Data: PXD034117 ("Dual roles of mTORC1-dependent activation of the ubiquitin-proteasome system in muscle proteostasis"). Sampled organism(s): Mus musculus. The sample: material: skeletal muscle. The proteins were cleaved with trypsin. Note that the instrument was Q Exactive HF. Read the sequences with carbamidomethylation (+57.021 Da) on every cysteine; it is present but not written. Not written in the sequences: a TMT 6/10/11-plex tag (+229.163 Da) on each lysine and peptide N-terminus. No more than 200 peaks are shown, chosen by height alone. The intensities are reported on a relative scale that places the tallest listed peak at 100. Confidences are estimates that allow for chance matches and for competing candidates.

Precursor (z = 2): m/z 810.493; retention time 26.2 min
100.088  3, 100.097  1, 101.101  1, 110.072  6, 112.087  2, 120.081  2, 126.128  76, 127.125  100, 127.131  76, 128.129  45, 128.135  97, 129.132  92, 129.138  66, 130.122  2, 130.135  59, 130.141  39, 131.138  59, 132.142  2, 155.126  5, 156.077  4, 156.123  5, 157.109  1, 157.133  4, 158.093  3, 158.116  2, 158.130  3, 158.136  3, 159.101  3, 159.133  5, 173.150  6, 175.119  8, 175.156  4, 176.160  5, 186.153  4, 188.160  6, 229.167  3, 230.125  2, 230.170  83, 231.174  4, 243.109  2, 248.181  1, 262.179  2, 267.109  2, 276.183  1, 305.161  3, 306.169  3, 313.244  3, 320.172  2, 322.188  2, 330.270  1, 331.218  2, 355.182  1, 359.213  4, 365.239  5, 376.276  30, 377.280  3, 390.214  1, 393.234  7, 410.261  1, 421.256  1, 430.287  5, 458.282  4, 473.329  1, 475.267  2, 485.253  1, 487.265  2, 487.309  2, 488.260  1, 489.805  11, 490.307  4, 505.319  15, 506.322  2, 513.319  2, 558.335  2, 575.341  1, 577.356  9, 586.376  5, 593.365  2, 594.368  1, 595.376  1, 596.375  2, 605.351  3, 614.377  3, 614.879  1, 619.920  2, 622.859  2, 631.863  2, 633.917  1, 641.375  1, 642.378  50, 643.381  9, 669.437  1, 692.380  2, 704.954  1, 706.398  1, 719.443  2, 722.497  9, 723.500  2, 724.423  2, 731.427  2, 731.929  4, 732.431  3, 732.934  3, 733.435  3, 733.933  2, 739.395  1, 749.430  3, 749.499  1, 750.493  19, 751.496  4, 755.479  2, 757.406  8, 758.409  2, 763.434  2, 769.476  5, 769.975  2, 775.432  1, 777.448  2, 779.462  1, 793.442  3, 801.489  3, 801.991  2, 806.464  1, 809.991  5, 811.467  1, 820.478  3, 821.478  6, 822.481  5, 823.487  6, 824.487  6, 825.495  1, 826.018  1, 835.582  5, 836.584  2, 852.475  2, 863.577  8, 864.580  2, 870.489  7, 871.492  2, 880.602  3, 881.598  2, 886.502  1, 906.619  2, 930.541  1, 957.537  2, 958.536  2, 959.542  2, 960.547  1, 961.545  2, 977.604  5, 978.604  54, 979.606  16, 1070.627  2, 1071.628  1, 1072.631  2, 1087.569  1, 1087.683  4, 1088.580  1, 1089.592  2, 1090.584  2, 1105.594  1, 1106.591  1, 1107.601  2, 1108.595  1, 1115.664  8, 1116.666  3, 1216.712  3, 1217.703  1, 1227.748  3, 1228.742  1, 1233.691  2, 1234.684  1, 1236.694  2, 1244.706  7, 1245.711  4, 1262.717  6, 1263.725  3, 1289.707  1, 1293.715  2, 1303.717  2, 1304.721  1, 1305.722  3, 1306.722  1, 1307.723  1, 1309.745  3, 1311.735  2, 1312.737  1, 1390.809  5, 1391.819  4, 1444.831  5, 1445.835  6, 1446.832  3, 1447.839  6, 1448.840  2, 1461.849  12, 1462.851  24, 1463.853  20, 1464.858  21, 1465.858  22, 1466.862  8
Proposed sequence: YKLDHEK, probability 99%
PTMs: only the fixed ones
Calculated monoisotopic mass: 1618.9651 Da
Bonds covered: 6 of 6
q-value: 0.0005
From protein: Nebulin (Neb, A0A571BF58)
Species: Mus musculus
Observed mass: 1618.971 Da
Residues the ladder does not order: none
Peaks accounted for: 110.072 [immonium H]; 126.128 [reporter]; 127.125 [reporter]; 127.131 [reporter]; 128.129 [reporter]; 128.135 [reporter]; 129.132 [reporter]; 129.138 [reporter]; 130.135 [reporter]; 130.141 [reporter]; 131.138 [reporter]; 132.142 [reporter 13C]; 230.170 [tag ion]; 231.174 [tag ion 13C]; 365.239 [a_1]; 376.276 [y_1]; 377.280 [y_1 13C]; 393.234 [b_1]; 487.309 [y_2-H2O]; 489.805 [b_4(2+)]; 490.307 [b_4(2+) 13C]; 505.319 [y_2]; 506.322 [y_2 13C]; 558.335 [b_5(2+)]; 586.376 [internal KLD]; 614.377 [y_6(2+)]; 614.879 [y_6(2+) 13C]; 622.859 [b_6(2+)]; 642.378 [y_3]; 643.381 [y_3 13C]; 722.497 [a_2]; 723.500 [a_2 13C]; 739.395 [y_4-H2O]; 750.493 [b_2]; 751.496 [b_2 13C]; 757.406 [y_4]; 758.409 [y_4 13C]; 801.489 [prec-H2O(2+)]; 801.991 [prec-H2O(2+) 13C]; 835.582 [a_3]; 836.584 [a_3 13C]; 852.475 [y_5-H2O]; 863.577 [b_3]; 864.580 [b_3 13C]; 870.489 [y_5]; 871.492 [y_5 13C]; 978.604 [b_4]; 979.606 [b_4 13C]; 1115.664 [b_5]; 1116.666 [b_5 13C]; 1216.712 [a_6]; 1227.748 [y_6]; 1228.742 [y_6 13C]; 1244.706 [b_6]; 1245.711 [b_6 13C]